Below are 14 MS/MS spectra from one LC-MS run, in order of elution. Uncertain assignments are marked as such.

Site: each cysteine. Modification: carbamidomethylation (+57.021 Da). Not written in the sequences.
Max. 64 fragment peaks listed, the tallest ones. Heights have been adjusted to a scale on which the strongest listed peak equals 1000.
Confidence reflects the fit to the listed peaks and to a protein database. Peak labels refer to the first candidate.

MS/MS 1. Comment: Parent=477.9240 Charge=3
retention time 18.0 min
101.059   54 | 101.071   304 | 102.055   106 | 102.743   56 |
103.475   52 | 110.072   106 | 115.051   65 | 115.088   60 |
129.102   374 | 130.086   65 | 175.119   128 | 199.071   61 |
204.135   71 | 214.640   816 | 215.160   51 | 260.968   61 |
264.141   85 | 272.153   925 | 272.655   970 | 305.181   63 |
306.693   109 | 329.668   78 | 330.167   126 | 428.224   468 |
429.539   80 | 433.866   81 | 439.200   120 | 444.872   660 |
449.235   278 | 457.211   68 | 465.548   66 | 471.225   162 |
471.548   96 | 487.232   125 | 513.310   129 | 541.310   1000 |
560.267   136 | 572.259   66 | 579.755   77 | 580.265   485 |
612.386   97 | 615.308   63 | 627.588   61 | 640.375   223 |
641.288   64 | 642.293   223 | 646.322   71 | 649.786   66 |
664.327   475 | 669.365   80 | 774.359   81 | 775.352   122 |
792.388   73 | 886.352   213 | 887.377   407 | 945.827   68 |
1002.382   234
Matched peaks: y2 (204.135), y3 (305.181), y5 (449.235), y7 (664.327), y8 (792.388), b4 (428.224), b5 (541.310), b6 (640.375), y1-H2O (129.102), y1-NH3 (130.086), y6-NH3 (560.267), y7-H2O (646.322), y8-NH3 (775.352), a5 (513.310), a6 (612.386), imm(Q) (101.071)
Top hit: GRDVIVQSQSGTGK
Probability correct: 99%
Lower-ranked matches: nothing close

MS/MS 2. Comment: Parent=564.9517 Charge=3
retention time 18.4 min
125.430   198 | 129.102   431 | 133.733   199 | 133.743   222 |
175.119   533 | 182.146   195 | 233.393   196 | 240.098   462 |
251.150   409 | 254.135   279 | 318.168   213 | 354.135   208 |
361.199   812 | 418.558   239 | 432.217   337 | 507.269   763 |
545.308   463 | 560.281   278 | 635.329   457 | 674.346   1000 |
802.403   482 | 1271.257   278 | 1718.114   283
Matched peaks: y1 (175.119), y3 (432.217), y4 (545.308), y5 (674.346), y6 (802.403), b2 (251.150), b4 (507.269), b4(2+) (254.135), b5 (635.329), b5(2+) (318.168), b3-H2O (361.199)
Top hit: HLQQQQQQEIQER
Probability correct: 99%
Lower-ranked matches: nothing close

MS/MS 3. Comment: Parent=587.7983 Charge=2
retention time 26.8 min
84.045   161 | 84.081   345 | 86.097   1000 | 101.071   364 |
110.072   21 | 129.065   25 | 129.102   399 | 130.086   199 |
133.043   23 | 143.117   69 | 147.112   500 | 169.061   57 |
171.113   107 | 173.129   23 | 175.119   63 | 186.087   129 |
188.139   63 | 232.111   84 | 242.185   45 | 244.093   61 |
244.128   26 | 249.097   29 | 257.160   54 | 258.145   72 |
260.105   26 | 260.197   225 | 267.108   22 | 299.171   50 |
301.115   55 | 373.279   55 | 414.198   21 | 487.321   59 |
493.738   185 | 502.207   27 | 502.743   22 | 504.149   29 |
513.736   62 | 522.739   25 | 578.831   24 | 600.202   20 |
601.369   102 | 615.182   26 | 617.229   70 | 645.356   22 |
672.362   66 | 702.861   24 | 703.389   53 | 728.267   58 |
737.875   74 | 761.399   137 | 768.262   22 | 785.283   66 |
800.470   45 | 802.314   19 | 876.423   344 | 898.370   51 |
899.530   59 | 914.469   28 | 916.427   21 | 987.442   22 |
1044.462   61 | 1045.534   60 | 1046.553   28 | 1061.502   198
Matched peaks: y1 (147.112), y2 (260.197), y3 (373.279), y4 (487.321), y5 (601.369), y6 (761.399), y7 (876.423), y8(2+) (502.743), y9 (1061.502), b2 (171.113), b3 (299.171), b4 (414.198), b7 (802.314), y1-H2O (129.102), y1-NH3 (130.086), y2-H2O (242.185), y8-H2O(2+) (493.738), y9-NH3(2+) (522.739), b7-NH3 (785.283), b8-NH3 (898.370), a2 (143.117), int(GQ) (186.087), int(QD) (244.093), int(GQD) (301.115), int(CNNI) (502.207), int(DCNN) (504.149), imm(Q-NH3) (84.045), imm(K-NH3) (84.081), imm(L/I) (86.097), imm(Q) (101.071), imm(C(cam)) (133.043)
Top hit: LGQDCNNIIK
Probability correct: 99%
Lower-ranked matches: nothing close

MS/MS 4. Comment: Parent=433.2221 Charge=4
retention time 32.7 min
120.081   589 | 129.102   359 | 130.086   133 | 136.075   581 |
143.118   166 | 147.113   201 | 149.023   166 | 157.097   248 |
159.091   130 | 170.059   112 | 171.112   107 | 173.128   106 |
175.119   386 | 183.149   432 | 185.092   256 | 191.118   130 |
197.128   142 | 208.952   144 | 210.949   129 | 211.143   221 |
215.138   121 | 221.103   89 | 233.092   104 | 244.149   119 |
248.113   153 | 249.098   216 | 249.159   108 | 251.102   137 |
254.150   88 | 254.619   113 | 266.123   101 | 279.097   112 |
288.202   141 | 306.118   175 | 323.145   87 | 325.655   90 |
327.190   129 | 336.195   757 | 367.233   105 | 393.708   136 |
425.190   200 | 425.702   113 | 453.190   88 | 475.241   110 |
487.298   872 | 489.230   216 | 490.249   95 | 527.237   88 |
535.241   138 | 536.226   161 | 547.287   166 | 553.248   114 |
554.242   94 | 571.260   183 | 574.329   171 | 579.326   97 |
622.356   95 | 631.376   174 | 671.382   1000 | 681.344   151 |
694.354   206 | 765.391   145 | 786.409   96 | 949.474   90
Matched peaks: y1 (175.119), y4 (487.298), y4(2+) (244.149), y5 (574.329), y6 (671.382), y6(2+) (336.195), y7 (786.409), y7(2+) (393.708), y8 (949.474), y8(2+) (475.241), b2 (266.123), b3 (323.145), b5 (571.260), y6-H2O(2+) (327.190), b2-H2O (248.113), b2-NH3 (249.098), b3-NH3 (306.118), b4-NH3 (453.190), b5-H2O (553.248), b6-H2O(2+) (325.655), int(PS-CO) (157.097), int(PL-CO) (183.149), int(PS) (185.092), int(PL) (211.143), int(YD-CO) (251.102), int(YD) (279.097), int(PLYD) (489.230), imm(F) (120.081), imm(Y) (136.075)
Top hit: QHGFTPLYDPSPSKR
Probability correct: 99%
Lower-ranked matches: nothing close

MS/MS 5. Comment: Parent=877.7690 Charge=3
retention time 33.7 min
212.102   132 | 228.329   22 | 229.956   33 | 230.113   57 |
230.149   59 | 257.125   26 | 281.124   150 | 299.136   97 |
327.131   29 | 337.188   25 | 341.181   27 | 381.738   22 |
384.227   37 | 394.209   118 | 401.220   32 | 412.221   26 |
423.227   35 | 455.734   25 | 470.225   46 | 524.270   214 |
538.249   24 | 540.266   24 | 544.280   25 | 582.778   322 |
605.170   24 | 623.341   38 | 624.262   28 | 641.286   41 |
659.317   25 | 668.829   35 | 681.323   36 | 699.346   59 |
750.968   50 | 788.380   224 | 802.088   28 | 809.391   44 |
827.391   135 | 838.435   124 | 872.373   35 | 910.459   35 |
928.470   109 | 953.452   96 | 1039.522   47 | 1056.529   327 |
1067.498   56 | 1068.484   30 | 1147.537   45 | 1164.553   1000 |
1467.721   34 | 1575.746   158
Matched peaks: y3 (423.227), y4 (524.270), y5 (623.341), y7 (838.435), y8 (953.452), y9 (1067.498), y10 (1164.553), y10(2+) (582.778), y15 (1575.746), y15(2+) (788.380), b2 (230.149), b9 (928.470), b10 (1056.529), b15 (1467.721), y10-NH3 (1147.537), b7-H2O(2+) (341.181), b9-H2O (910.459), b9-H2O(2+) (455.734), b14-H2O(2+) (668.829), int(PN) (212.102), int(TQ) (230.113), int(QQ) (257.125), int(PGGS) (299.136), int(PND) (327.131), int(PTAAE) (470.225), int(PNDTNV) (641.286)
Top hit: TKPTAAETQQPGGSLPNDTNVTFEK
Probability correct: 90%
Lower-ranked matches: nothing close

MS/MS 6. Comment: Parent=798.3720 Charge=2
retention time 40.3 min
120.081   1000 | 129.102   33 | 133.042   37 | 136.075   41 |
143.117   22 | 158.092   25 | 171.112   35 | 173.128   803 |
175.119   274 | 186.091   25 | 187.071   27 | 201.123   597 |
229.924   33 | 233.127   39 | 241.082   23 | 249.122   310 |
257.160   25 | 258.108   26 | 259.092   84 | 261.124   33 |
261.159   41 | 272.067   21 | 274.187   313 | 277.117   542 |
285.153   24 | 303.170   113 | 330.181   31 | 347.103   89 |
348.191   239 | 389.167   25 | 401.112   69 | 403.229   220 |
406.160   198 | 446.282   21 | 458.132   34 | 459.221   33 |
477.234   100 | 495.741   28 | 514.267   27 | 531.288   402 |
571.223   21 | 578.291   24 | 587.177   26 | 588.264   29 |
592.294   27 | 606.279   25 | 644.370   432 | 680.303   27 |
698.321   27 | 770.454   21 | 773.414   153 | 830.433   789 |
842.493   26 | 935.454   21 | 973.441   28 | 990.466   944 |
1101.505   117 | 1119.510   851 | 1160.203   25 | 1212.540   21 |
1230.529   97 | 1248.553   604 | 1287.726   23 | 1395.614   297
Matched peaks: y1 (175.119), y2 (274.187), y3 (403.229), y4 (531.288), y5 (644.370), y6 (773.414), y7 (830.433), y8 (990.466), y8(2+) (495.741), y9 (1119.510), y10 (1248.553), y11 (1395.614), b2 (201.123), b3 (348.191), b4 (477.234), b5 (606.279), y1-NH3 (158.092), y2-NH3 (257.160), y8-NH3 (973.441), y9-H2O (1101.505), y10-H2O (1230.529), b3-H2O (330.181), b4-H2O (459.221), b5-H2O (588.264), a2 (173.128), int(GE) (187.071), int(EE-H2O) (241.082), int(FE-CO) (249.122), int(QE) (258.108), int(EE) (259.092), int(LF) (261.159), int(FE) (277.117), int(ECG) (347.103), int(FEE) (406.160), imm(F) (120.081), imm(C(cam)) (133.042)
Top hit: SLFEECGEIQEVR
Probability correct: 99%
Lower-ranked matches: nothing close

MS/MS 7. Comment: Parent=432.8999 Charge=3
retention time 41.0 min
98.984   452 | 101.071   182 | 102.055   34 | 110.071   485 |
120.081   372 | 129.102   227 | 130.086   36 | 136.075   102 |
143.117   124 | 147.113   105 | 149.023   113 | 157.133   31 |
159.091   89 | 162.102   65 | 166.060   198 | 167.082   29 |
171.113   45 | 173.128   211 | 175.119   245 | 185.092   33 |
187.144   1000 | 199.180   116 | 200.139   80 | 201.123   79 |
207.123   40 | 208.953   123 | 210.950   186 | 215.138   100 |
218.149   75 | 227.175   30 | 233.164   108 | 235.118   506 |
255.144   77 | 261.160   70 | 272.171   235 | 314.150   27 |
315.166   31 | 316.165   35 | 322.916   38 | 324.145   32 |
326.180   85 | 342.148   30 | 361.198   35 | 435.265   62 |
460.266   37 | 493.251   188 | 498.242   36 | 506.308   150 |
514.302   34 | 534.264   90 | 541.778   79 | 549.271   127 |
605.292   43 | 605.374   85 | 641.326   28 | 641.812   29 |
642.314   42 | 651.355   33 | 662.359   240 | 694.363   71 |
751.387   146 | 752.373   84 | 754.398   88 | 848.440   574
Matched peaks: y1 (175.119), y2 (272.171), y4 (549.271), y5 (662.359), y6 (848.440), y7(2+) (493.251), y8(2+) (541.778), b2 (215.138), y2-NH3 (255.144), a2 (187.144), int(PH-CO) (207.123), int(PH) (235.118), int(HW) (324.145), imm(H) (110.071), imm(Y) (136.075), imm(W) (159.091)
Top hit: TLPHWLYNPR
Probability correct: 99%
Lower-ranked matches: nothing close

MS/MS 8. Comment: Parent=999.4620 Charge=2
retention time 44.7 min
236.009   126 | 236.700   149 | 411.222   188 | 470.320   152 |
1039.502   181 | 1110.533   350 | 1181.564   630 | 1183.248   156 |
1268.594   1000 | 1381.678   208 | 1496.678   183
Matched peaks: y3 (411.222), y9 (1110.533), y10 (1181.564), y11 (1268.594), y12 (1381.678)
Top hit: VSEDADLSAAEQLEETYK
Probability correct: 90%
Lower-ranked matches: nothing close

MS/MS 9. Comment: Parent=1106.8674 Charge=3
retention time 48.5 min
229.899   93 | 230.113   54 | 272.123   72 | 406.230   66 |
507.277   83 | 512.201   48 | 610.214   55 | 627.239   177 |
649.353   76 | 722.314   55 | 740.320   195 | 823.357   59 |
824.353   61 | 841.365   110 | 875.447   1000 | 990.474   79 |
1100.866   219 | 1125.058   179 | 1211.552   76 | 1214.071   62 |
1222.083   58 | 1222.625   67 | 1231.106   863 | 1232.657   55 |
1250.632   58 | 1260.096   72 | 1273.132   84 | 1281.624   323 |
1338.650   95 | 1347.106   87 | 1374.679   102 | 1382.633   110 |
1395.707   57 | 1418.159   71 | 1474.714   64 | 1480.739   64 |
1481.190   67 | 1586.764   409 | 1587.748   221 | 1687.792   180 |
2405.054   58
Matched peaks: y4 (406.230), y5 (507.277), y7 (649.353), y9 (875.447), y10 (990.474), y12 (1250.632), y21(2+) (1125.058), y23(2+) (1231.106), y24(2+) (1281.624), y28(2+) (1480.739), b2 (230.113), b30(2+) (1586.764), y23-H2O(2+) (1222.083), y24-NH3(2+) (1273.132), b5-H2O (512.201), b6-NH3 (627.239), b7-NH3 (740.320), b8-NH3 (841.365), b22-NH3(2+) (1214.071), prec-H2O(3+) (1100.866), int(EAA) (272.123)
Top hit: QTEGNNLTPDSCSRPLGLQFLDPEAATGTTK
Probability correct: 90%
Lower-ranked matches: nothing close

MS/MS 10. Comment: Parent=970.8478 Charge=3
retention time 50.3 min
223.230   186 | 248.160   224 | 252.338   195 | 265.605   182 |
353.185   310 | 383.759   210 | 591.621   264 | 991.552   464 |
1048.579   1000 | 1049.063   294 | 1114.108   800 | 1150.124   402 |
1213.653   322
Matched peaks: y2 (248.160), y20(2+) (991.552), y21(2+) (1048.579), y22(2+) (1114.108), y24(2+) (1213.653), b3-H2O (353.185)
Top hit: ELQNQAMNPAAASQRPNFAAGLGVILTK
Probability correct: 60%
Lower-ranked matches: nothing close

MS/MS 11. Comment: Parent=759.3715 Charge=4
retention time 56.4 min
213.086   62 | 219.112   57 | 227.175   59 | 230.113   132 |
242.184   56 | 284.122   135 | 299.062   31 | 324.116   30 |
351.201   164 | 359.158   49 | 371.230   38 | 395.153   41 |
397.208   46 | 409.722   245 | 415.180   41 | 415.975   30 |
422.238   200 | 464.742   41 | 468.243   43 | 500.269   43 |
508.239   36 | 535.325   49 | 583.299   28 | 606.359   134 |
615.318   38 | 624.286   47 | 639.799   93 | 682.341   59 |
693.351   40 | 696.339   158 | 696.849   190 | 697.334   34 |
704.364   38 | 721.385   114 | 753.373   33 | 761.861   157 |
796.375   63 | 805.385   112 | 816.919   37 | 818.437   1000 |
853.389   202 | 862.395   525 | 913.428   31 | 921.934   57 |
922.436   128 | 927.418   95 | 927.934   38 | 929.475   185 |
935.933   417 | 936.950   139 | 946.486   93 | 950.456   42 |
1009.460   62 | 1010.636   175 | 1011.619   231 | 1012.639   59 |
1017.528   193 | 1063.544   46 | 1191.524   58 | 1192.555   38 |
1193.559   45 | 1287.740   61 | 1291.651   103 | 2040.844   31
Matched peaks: y3 (351.201), y4 (422.238), y5 (535.325), y6 (606.359), y7 (721.385), y8 (818.437), y8(2+) (409.722), y9 (946.486), y10 (1017.528), b2 (242.184), b3 (371.230), b4 (500.269), b11(2+) (639.799), b12(2+) (696.339), b13(2+) (761.861), b13(3+) (508.239), b14(2+) (805.385), b15(2+) (862.395), b16(2+) (935.933), b16(3+) (624.286), b17(2+) (1009.460), y7-NH3 (704.364), y9-NH3 (929.475), y9-H2O(2+) (464.742), b14-H2O(2+) (796.375), b15-H2O(2+) (853.389), b16-NH3(2+) (927.418), int(PD) (213.086), int(FA) (219.112), int(PDA) (284.122), int(PDAL) (397.208), int(PDALA) (468.243)
Top hit: LKEEPVSNHDELMSNFFAQPDALAFGK
Probability correct: 99%
Lower-ranked matches: nothing close

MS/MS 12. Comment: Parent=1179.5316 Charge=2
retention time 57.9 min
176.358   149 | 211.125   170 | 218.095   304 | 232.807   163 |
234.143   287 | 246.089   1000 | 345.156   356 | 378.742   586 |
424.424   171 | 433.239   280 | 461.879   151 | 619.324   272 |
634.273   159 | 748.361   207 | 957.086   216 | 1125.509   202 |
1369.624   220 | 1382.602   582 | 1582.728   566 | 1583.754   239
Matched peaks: y2 (234.143), y4 (433.239), y5 (619.324), y6 (748.361), y9 (1125.509), y11 (1382.602), y13 (1582.728), b2 (246.089), b3 (345.156), a2 (218.095)
Top hit: NMVESSGASIEQTFEEWAQSK
Probability correct: 90%
Lower-ranked matches: nothing close

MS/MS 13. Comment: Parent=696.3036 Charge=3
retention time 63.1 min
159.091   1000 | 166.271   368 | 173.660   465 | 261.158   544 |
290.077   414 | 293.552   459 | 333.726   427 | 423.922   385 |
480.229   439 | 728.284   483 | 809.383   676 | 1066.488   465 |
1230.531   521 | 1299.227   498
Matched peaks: y4 (480.229), y7 (809.383), y9 (1066.488), imm(W) (159.091)
Top hit: VMDMANETEAWLSEMMAK
Probability correct: 60%
Lower-ranked matches: nothing close

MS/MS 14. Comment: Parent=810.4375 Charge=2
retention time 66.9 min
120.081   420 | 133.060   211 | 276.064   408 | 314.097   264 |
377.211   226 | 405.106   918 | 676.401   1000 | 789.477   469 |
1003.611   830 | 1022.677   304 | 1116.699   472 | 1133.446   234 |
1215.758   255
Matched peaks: y3 (377.211), y6 (676.401), y7 (789.477), y9 (1003.611), y10 (1116.699), y11 (1215.758), b2 (276.064), b3 (405.106)
Top hit: DCEVLTLLSVLTTR
Probability correct: 99%
Lower-ranked matches: nothing close

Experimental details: Derived from Toxoplasma gondii GT1. Proteins were digested with trypsin. MS instrument: Q Exactive Plus.